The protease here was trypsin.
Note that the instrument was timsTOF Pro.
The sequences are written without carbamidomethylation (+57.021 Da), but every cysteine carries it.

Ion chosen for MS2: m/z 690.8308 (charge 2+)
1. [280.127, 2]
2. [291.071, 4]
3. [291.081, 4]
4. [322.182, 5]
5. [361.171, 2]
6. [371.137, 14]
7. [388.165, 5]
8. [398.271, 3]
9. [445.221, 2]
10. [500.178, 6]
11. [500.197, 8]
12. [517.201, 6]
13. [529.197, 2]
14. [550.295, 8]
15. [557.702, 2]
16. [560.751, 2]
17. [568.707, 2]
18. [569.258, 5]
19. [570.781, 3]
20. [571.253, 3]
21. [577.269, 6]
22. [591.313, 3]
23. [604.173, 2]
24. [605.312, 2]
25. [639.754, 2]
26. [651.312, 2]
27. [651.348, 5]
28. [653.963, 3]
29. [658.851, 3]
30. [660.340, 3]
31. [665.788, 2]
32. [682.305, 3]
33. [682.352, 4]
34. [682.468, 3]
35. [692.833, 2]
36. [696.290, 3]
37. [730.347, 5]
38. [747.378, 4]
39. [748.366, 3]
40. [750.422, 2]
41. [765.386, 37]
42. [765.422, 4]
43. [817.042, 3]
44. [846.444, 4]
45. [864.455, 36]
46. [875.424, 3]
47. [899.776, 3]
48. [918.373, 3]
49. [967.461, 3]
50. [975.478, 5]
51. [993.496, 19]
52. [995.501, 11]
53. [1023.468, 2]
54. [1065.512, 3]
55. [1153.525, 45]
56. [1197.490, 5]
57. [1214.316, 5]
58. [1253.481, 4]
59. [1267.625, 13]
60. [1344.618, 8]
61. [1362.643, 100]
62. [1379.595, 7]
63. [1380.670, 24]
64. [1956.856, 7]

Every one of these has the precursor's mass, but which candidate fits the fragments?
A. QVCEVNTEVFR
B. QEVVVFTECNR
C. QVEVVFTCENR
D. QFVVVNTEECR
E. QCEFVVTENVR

A, that is, QVCEVNTEVFR.

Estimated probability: 99%
Interpreted peaks:
322.182 → y2
550.295 → y4
651.348 → y5
765.386 → y6
864.455 → y7
993.496 → y8
1153.525 → y9
577.269 → y9++
388.165 → b3
517.201 → b4
747.378 → y6-H2O
748.366 → y6-NH3
846.444 → y7-H2O
975.478 → y8-H2O
371.137 → b3-NH3
500.178 → b4-NH3